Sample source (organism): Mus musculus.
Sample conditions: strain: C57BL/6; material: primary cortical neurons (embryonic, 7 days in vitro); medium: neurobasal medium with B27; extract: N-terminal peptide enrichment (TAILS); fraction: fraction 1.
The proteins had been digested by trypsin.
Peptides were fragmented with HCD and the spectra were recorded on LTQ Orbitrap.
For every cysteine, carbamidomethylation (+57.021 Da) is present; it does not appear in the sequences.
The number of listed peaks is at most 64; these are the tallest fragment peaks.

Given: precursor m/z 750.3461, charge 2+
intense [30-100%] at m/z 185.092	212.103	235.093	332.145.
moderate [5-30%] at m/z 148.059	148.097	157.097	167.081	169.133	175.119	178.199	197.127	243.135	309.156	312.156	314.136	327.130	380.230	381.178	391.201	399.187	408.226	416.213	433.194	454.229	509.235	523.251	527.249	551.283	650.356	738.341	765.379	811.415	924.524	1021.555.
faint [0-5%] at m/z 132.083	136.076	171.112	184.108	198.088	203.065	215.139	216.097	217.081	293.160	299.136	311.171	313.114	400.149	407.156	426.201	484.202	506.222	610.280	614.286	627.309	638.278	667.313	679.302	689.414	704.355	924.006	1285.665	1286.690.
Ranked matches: unidentified
Measured neutral mass: 1498.678 Da